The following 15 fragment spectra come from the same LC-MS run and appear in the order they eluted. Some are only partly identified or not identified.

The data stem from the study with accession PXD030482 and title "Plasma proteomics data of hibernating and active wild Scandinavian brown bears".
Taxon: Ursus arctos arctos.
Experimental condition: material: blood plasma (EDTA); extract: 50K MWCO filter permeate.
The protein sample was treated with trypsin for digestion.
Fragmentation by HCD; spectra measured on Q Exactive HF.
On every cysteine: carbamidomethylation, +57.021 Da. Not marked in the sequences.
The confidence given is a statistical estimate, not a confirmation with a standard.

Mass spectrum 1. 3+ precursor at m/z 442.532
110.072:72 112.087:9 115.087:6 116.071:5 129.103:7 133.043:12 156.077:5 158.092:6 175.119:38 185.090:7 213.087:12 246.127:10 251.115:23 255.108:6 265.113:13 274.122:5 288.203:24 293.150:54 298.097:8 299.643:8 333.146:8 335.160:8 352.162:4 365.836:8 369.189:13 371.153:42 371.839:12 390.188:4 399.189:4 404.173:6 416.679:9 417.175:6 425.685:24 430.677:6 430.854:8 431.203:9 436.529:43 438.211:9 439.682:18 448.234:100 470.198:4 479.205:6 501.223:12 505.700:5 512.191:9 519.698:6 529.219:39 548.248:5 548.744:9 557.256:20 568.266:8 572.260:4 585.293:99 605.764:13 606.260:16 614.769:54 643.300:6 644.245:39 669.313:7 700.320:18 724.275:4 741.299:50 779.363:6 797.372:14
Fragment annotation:
- 110.072: imm H
- 112.087: imm R-NH3
- 133.043: imm C(cam)
- 158.092: y1-NH3
- 175.119: y1
- 185.090: a2
- 213.087: b2
- 246.127: int CL-CO
- 265.113: b4++
- 274.122: int CL
- 288.203: y2
- 293.150: y4++
- 298.097: int HC
- 352.162: b3-NH3
- 369.189: b3
- 371.153: b6++
- 371.839: y8+++
- 390.188: y6-H2O++
- 399.189: y6++
- 430.677: b7-H2O++
- 431.203: y3-NH3
- 436.529: precursor-H2O+++
- 439.682: b7++
- 448.234: y3
- 470.198: y7-H2O++
- 479.205: y7++
- 501.223: a4
- 512.191: b4-NH3
- 519.698: b8++
- 529.219: b4
- 548.248: y8-H2O++
- 548.744: y8-NH3++
- 557.256: y8++
- 568.266: y4-NH3
- 585.293: y4
- 605.764: y9-H2O++
- 606.260: y9-NH3++
- 614.769: y9++
- 700.320: y5
- 724.275: b6-NH3
- 741.299: b6
- 779.363: y6-H2O
- 797.372: y6
Top candidate: PDRCPDHCLR
Estimated confidence: almost certain
Mods: only the fixed ones
Explained intensity: 82%
Bonds covered: 9 of 9
Observed mass: 1324.574 Da

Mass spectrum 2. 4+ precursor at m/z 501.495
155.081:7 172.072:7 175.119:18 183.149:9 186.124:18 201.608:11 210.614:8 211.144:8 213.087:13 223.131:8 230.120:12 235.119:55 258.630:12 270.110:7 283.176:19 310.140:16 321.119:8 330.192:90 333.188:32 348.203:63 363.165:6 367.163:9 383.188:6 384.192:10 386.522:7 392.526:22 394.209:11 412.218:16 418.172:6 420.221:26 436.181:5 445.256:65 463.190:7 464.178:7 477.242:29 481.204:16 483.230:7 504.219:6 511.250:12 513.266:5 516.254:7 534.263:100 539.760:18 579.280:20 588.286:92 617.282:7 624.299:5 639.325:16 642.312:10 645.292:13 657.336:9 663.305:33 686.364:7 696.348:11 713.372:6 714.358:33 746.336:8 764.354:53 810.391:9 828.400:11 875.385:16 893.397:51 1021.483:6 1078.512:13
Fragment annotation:
- 155.081: int PG
- 172.072: int GN
- 175.119: y1
- 183.149: int PL-CO
- 186.124: int GK
- 201.608: y4-H2O++
- 210.614: y4++
- 211.144: int PL
- 213.087: int PD
- 223.131: b4++
- 230.120: y5-H2O++
- 235.119: b2
- 258.630: y6-H2O++
- 270.110: int PDG
- 283.176: int PGK
- 310.140: int PPD
- 330.192: b3-H2O
- 333.188: y3
- 348.203: b3
- 367.163: int PPDG
- 392.526: y12+++
- 412.218: int PGKE
- 420.221: y4
- 445.256: b4
- 477.242: y5
- 481.204: int PPDGN
- 483.230: b10-NH3++
- 511.250: y10++
- 513.266: int PGKET
- 516.254: y6-H2O
- 534.263: y6
- 539.760: y11++
- 579.280: y12-H2O++
- 588.286: y12++
- 639.325: b6-H2O
- 642.312: int PGKETE
- 645.292: y7-H2O
- 657.336: b6
- 663.305: y7
- 686.364: a7
- 696.348: b7-H2O
- 714.358: b7
- 746.336: y8-H2O
- 764.354: y8
- 810.391: b8-H2O
- 828.400: b8
- 875.385: y9-H2O
- 893.397: y9
- 1021.483: y10
- 1078.512: y11
Top candidate: HPLPPDGNPGKETEGGSGTR
Estimated confidence: almost certain
Mods: none
Explained intensity: 92%
Bonds covered: 16 of 19
Observed mass: 2001.951 Da

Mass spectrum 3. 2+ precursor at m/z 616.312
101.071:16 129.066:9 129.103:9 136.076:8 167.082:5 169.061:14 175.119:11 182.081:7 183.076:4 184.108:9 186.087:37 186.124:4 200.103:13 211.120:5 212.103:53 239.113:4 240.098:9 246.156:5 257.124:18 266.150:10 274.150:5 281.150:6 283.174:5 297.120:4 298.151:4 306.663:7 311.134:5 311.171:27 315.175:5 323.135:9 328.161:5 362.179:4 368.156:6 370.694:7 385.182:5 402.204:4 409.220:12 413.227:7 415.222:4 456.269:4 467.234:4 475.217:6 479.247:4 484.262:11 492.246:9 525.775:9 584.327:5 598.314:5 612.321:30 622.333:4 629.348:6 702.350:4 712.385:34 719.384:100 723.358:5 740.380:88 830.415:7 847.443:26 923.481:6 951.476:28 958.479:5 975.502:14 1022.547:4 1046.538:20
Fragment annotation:
- 101.071: imm Q
- 136.076: imm Y
- 182.081: y1
- 211.120: b2-NH3
- 257.124: int GQA
- 281.150: y2
- 298.151: b6-NH3++
- 306.663: b6++
- 311.171: int PNV
- 328.161: int QAQ
- 362.179: b7-NH3++
- 370.694: b7++
- 385.182: int GQAQ
- 413.227: b4
- 456.269: a5
- 467.234: b5-NH3
- 475.217: y4-NH3
- 484.262: b5
- 492.246: y4
- 525.775: b10++
- 584.327: a6
- 612.321: b6
- 712.385: a7
- 723.358: b7-NH3
- 740.380: b7
- 923.481: a9
- 951.476: b9
Top candidate: ARGQAQQPNVY
Estimated confidence: almost certain
Mods: none
Explained intensity: 44%
Bonds covered: 6 of 10
Observed mass: 1230.609 Da

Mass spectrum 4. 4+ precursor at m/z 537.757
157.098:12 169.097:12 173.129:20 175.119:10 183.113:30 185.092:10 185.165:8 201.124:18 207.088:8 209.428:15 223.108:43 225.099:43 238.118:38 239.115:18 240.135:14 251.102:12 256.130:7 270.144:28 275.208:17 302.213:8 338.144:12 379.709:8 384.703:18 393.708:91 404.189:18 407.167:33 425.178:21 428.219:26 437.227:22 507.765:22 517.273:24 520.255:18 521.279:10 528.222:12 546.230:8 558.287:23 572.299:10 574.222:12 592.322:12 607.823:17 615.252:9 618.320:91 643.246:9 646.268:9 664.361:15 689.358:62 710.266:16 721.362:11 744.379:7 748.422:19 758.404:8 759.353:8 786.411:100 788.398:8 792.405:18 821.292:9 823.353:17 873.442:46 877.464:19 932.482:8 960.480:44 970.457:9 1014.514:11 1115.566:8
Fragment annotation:
- 207.088: b2-H2O
- 225.099: b2
- 275.208: y2
- 507.765: y9++
- 528.222: b5-H2O
- 546.230: b5
- 558.287: y10++
- 607.823: y11++
- 643.246: b6-H2O
- 664.361: y12++
- 744.379: y13++
- 748.422: y7
- 821.292: b7
- 823.353: b15++
- 877.464: y8
- 1014.514: y9
- 1115.566: y10
Top candidate: SHSSFS[+27.9949]CLVTHEGSTVEKK
Estimated confidence: more likely than not
Alternatives: SHSS[+27.9949]FSCLVTHEGSTVEKK (less likely); SHS[+27.9949]SFSCLVTHEGSTVEKK (less likely)
Localization is not certain.
Observed mass: 2146.999 Da

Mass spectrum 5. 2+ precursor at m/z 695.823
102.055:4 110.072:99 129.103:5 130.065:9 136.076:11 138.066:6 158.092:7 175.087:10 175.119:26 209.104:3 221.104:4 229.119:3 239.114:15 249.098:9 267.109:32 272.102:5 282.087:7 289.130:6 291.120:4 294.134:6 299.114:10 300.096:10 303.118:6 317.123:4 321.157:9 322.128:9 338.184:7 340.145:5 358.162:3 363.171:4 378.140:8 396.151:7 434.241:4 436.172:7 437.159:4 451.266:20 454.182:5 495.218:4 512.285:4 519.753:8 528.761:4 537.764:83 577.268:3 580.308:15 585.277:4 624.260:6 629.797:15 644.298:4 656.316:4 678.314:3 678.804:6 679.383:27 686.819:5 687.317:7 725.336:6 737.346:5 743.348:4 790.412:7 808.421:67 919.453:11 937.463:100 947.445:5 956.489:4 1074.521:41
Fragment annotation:
- 102.055: imm E
- 110.072: imm H
- 136.076: imm Y
- 158.092: y1-NH3
- 175.119: y1
- 229.119: int EV
- 239.114: int HE-CO
- 249.098: int HE-H2O
- 267.109: int HE
- 289.130: a2
- 299.114: b2-H2O
- 300.096: b2-NH3
- 317.123: b2
- 321.157: y2-NH3
- 338.184: y2
- 358.162: int EEV
- 378.140: int HEE-H2O
- 396.151: int HEE
- 434.241: y3-NH3
- 436.172: b3-H2O
- 437.159: b3-NH3
- 451.266: y3
- 454.182: b3
- 495.218: int HEEV
- 528.761: y8-H2O++
- 537.764: y8++
- 580.308: y4
- 629.797: y9-H2O++
- 679.383: y5
- 686.819: precursor-H2O++
- 687.317: precursor-NH3++
- 790.412: y6-H2O
- 808.421: y6
- 919.453: y7-H2O
- 937.463: y7
- 1074.521: y8
Top candidate: NW[+15.9949]HEEVELYR
Estimated confidence: more likely than not
Observed mass: 1389.631 Da

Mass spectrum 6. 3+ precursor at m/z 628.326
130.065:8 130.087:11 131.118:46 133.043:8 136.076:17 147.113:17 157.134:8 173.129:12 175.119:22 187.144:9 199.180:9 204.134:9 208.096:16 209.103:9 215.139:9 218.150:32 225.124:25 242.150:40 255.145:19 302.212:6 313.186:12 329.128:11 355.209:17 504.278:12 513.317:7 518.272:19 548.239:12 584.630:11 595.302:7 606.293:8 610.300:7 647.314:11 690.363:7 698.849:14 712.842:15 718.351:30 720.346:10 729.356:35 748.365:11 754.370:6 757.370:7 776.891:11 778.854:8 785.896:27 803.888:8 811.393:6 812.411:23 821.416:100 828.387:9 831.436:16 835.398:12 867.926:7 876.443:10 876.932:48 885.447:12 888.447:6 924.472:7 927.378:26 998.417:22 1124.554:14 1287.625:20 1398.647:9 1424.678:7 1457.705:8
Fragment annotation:
- 130.087: y1-NH3
- 136.076: imm Y
- 147.113: y1
- 209.103: int HA
- 218.150: y2
- 225.124: b2-NH3
- 242.150: b2
- 313.186: b3
- 355.209: y3
- 518.272: y4
- 647.314: y5
- 718.351: y6
- 720.346: y14-H2O++
- 729.356: y14++
- 776.891: y15-H2O++
- 785.896: y15++
- 812.411: y16-H2O++
- 821.416: y16++
- 831.436: y7
- 876.932: y17-NH3++
- 885.447: y17++
- 1457.705: y14
Top candidate: LQALKED[-18.0106]GGASLAEYHAK
Estimated confidence: about even
Alternatives: LQALKEDGGAS[-18.0106]LAEYHAK (less likely); LQALKE[-18.0106]DGGASLAEYHAK (less likely)
Localization is not certain.
Observed mass: 1881.956 Da

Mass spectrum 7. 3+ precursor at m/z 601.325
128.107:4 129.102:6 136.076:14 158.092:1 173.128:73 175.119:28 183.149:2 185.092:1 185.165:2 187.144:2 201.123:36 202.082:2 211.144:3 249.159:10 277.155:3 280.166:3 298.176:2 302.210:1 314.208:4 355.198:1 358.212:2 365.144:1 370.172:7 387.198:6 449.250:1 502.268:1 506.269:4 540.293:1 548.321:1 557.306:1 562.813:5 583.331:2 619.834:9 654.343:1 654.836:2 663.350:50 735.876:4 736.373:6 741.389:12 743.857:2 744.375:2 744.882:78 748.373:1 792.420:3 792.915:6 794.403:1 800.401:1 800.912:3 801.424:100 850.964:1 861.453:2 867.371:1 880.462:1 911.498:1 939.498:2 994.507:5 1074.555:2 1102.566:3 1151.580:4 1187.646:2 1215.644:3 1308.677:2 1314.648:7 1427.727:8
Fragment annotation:
- 136.076: imm Y
- 158.092: y1-NH3
- 173.128: a2
- 175.119: y1
- 183.149: int IP-CO
- 201.123: b2
- 202.082: int NS
- 211.144: int IP
- 249.159: int IY-CO
- 277.155: int IY
- 314.208: b3
- 370.172: y3-NH3
- 387.198: y3
- 557.306: y5
- 654.343: y12-H2O++
- 654.836: y12-NH3++
- 663.350: y12++
- 735.876: y13-H2O++
- 736.373: y13-NH3++
- 744.882: y13++
- 792.420: y14-H2O++
- 792.915: y14-NH3++
- 801.424: y14++
- 850.964: y15++
- 939.498: y8
- 1308.677: y12-NH3
Top candidate: TVIYGNSKRPT[+27.9949]GIPDR
Estimated confidence: about even
Alternatives: TVIYGNS[+27.9949]KRPTGIPDR (about even)
Localization is not certain.
Observed mass: 1800.953 Da

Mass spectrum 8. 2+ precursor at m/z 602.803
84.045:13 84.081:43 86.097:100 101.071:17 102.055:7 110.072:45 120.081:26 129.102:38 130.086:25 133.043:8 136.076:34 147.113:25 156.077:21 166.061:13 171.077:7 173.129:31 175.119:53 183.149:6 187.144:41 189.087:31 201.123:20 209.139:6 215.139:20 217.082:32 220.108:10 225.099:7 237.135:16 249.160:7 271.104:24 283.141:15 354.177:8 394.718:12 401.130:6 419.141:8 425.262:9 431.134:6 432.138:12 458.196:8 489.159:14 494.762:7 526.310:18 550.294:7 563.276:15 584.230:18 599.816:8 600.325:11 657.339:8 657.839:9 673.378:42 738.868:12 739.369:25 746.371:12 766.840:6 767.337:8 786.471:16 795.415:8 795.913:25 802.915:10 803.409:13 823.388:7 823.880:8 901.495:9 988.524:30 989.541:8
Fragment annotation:
- 84.045: imm E-H2O
- 86.097: imm L/I
- 102.055: imm E
- 110.072: imm H
- 120.081: imm F
- 175.119: y1
- 189.087: a2
- 217.082: b2
- 401.130: b4-H2O
- 419.141: b4
- 425.262: y3
- 494.762: y8++
- 526.310: y4
- 673.378: y5
- 901.495: y7
- 988.524: y8
Top candidate: SESDIFTHLR
Estimated confidence: almost certain
Mods: none
Explained intensity: 37%
Bonds covered: 7 of 9
Observed mass: 1203.591 Da

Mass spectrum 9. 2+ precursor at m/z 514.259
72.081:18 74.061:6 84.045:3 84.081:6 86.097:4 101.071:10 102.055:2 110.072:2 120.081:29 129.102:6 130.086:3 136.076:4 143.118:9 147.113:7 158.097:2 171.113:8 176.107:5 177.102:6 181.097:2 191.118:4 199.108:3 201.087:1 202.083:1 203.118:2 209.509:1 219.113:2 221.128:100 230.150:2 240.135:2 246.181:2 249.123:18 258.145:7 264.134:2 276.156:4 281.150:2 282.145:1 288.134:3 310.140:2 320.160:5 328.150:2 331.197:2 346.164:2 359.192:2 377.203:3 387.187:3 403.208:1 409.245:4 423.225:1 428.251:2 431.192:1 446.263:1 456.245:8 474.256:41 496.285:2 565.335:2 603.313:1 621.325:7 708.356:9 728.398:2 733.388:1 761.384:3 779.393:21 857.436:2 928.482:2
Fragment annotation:
- 74.061: a1
- 84.081: imm K-NH3
- 120.081: imm F
- 129.102: y1-H2O
- 130.086: y1-NH3
- 147.113: y1
- 171.113: int PT-CO
- 181.097: int PT-H2O
- 191.118: int FA-CO
- 199.108: int PT
- 219.113: int FA
- 221.128: a2
- 249.123: b2
- 258.145: y2-H2O
- 276.156: y2
- 310.140: int PTT[+27.9949]-H2O
- 320.160: b3
- 328.150: int PTT[+27.9949]
- 359.192: y3-H2O
- 377.203: y3
- 456.245: y4-H2O
- 474.256: y4
- 603.313: y5-H2O
- 621.325: y5
- 708.356: y6
- 761.384: y7-H2O
- 779.393: y7
Top candidate: TFASFPTT[+27.9949]K
Estimated confidence: highly likely
Mods: formylation on T8
Explained intensity: 73%
Bonds covered: 7 of 8
Observed mass: 1026.503 Da

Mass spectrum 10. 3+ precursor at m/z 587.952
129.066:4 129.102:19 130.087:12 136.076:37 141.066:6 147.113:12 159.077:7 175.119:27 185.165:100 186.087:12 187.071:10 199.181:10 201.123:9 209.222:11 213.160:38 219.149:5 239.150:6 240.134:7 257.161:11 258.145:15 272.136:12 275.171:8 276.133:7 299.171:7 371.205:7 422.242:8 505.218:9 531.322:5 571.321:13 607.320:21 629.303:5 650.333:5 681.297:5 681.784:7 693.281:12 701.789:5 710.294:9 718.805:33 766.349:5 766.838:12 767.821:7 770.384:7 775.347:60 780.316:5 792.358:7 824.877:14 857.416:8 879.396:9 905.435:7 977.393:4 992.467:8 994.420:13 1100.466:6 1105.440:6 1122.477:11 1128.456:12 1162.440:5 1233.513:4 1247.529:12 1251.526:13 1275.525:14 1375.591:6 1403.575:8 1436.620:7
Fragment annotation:
- 129.066: int GA
- 129.102: y1-H2O
- 130.087: y1-NH3
- 136.076: imm Y
- 147.113: y1
- 185.165: a2
- 186.087: int GQ
- 213.160: b2
- 257.161: y2-H2O
- 258.145: y2-NH3
- 275.171: y2
- 276.133: int FQ
- 299.171: int LGQ
- 422.242: y3
- 607.320: y6
- 681.297: y12-H2O++
- 681.784: y12-NH3++
- 710.294: y13-NH3++
- 718.805: y13++
- 766.349: y14-H2O++
- 766.838: y14-NH3++
- 770.384: y7
- 775.347: y14++
- 824.877: y15++
- 857.416: y8
- 905.435: b8
- 977.393: y9-NH3
- 992.467: b9
- 994.420: y9
- 1122.477: y10
- 1233.513: y11-H2O
- 1251.526: y11
Top candidate: IVLGQEQDSYGGAFQK, carrying a sodium ion in place of a proton (+21.982 Da) at an undetermined site
Estimated confidence: highly likely
Observed mass: 1760.834 Da

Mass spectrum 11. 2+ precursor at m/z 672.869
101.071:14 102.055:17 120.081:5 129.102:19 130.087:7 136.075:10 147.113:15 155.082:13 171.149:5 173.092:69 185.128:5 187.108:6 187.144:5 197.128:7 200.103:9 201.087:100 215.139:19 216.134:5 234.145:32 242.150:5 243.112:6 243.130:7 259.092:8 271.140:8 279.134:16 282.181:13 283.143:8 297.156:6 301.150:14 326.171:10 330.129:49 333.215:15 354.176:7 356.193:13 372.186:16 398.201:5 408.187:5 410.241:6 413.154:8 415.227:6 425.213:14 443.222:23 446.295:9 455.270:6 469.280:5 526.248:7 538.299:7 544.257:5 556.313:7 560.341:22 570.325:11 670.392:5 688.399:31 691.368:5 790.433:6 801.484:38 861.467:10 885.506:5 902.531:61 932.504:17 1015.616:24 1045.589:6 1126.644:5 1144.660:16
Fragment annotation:
- 101.071: imm Q
- 102.055: imm E
- 129.102: y1-H2O
- 130.087: y1-NH3
- 147.113: y1
- 173.092: a2
- 187.108: int VS
- 187.144: int LT-CO
- 197.128: int LT-H2O
- 201.087: b2
- 215.139: int LT
- 216.134: y2-H2O
- 234.145: y2
- 242.150: int LQ
- 259.092: int EE
- 330.129: b3
- 333.215: y3
- 356.193: int LQN
- 446.295: y4
- 469.280: int LQNL
- 526.248: b5-H2O
- 544.257: b5
- 560.341: y5
- 670.392: y6-H2O
- 688.399: y6
- 801.484: y7
- 885.506: y8-NH3
- 902.531: y8
- 1015.616: y9
- 1126.644: y10-H2O
- 1144.660: y10
Top candidate: AEELTLQNLVSK
Estimated confidence: almost certain
Mods: none
Explained intensity: 68%
Bonds covered: 10 of 11
Observed mass: 1343.723 Da

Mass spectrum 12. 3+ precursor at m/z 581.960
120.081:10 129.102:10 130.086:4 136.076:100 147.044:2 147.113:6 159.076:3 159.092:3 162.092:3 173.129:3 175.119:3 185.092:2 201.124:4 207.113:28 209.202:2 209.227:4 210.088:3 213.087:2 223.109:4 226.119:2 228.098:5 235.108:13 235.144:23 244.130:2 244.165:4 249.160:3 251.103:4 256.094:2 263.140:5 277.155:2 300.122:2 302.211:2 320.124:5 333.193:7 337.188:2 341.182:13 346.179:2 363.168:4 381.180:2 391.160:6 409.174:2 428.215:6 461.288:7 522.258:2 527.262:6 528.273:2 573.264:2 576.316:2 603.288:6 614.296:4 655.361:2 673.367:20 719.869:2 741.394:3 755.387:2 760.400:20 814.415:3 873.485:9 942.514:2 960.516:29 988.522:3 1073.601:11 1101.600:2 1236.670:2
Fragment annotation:
- 129.102: y1-H2O
- 130.086: y1-NH3
- 136.076: imm Y
- 147.113: y1
- 159.092: imm W
- 173.129: int LS-CO
- 185.092: int SP
- 201.124: int LS
- 207.113: a2
- 213.087: int PD
- 223.109: int SY-CO
- 235.108: b2
- 244.130: int DK
- 249.160: int YL-CO
- 251.103: int SY
- 277.155: int YL
- 300.122: int SPD
- 333.193: y2
- 337.188: y5++
- 341.182: int PDK
- 428.215: int SPDK
- 461.288: y3
- 527.262: int PDKW
- 576.316: y4
- 655.361: y5-H2O
- 673.367: y5
- 719.869: y12++
- 755.387: y13++
- 760.400: y6
- 873.485: y7
- 942.514: y8-H2O
- 960.516: y8
- 1073.601: y9
- 1236.670: y10
Top candidate: YAAS[+27.9949]SYLSLSPDKWK
Estimated confidence: about even
Alternatives: YAASS[+27.9949]YLSLSPDKWK (about even)
Localization is not certain.
Observed mass: 1742.858 Da

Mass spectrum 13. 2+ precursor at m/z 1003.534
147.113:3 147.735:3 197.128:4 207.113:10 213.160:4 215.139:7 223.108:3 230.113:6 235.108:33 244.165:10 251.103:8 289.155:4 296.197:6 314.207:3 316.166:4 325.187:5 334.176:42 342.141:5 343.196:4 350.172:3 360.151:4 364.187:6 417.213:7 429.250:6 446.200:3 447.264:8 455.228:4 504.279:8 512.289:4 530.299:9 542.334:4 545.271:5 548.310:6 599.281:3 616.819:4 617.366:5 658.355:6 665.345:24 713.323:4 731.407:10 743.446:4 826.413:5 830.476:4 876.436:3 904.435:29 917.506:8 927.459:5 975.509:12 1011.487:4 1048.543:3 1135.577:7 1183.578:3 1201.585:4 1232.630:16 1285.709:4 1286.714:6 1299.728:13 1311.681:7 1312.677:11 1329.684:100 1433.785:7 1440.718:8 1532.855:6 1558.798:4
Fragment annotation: -
Top candidate: no confident match
Observed mass: 2005.053 Da

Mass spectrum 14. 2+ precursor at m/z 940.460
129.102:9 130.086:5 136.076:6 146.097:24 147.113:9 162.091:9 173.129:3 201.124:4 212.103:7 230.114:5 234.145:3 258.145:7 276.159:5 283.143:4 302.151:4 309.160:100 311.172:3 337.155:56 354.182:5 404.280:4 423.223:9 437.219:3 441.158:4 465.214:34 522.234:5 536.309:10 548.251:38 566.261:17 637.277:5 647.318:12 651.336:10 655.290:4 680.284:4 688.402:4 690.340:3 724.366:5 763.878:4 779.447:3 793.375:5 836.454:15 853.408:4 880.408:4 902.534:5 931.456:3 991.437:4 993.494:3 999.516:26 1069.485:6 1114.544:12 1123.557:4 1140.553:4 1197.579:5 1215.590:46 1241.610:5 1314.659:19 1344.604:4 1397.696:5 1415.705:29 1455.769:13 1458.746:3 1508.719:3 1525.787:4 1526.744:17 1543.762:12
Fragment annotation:
- 129.102: y1-H2O
- 130.086: y1-NH3
- 136.076: imm Y
- 147.113: y1
- 162.091: a1
- 173.129: int TV-CO
- 201.124: int TV
- 212.103: int QT-H2O
- 230.114: int QT
- 258.145: y2-H2O
- 276.159: y2
- 309.160: a2
- 337.155: b2
- 423.223: y3
- 437.219: a3
- 465.214: b3
- 536.309: y4
- 548.251: b4-H2O
- 566.261: b4
- 647.318: b5-H2O
- 651.336: y5
- 763.878: y13-NH3++
- 836.454: y7
- 931.456: precursor-H2O++
- 999.516: y8
- 1114.544: y9
- 1197.579: y10-H2O
- 1215.590: y10
- 1314.659: y11
- 1344.604: b11
- 1397.696: y12-H2O
- 1415.705: y12
- 1526.744: y13-NH3
- 1543.762: y13
Top candidate: [+26.0157]-YFQTVTDYGKDLFEK
Estimated confidence: highly likely
Mods: an acetaldehyde adduct on the N-terminus
Explained intensity: 79%
Bonds covered: 12 of 14
Observed mass: 1878.905 Da

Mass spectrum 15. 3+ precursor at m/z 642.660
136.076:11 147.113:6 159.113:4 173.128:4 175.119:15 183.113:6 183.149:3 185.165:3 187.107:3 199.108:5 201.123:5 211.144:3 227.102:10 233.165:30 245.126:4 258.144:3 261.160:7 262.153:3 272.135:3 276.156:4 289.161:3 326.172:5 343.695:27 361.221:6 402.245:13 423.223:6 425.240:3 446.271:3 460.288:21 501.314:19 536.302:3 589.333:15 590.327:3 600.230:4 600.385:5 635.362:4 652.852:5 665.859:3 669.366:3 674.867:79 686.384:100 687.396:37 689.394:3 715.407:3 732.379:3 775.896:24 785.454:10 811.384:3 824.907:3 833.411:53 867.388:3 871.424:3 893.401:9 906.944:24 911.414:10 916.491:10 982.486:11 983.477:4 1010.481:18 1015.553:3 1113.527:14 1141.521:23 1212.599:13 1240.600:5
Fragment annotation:
- 159.113: int VS-CO
- 173.128: int TV-CO
- 175.119: y1
- 183.113: int TV-H2O
- 183.149: int PI-CO
- 187.107: int VS
- 199.108: int PE-CO
- 201.123: int TV
- 211.144: int PI
- 227.102: int PE
- 233.165: a2
- 245.126: y2-NH3
- 261.160: b2
- 262.153: y2
- 326.172: int VPE
- 343.695: y6++
- 361.221: y3
- 425.240: int VPEV
- 460.288: y4
- 589.333: y5
- 600.230: b5
- 686.384: y6
- 732.379: y13++
- 775.896: y14++
- 785.454: y7
- 833.411: y15++
- 893.401: b8-H2O
- 906.944: y16++
- 911.414: b8
- 916.491: y8
- 982.486: a9
- 1010.481: b9
- 1015.553: y9
- 1113.527: a10
- 1141.521: b10
- 1212.599: a11
- 1240.600: b11
Top candidate: LFDSDPITVMVPEVVSR plus a sodium ion in place of a proton (+21.982 Da), site not determined
Estimated confidence: highly likely
Observed mass: 1924.958 Da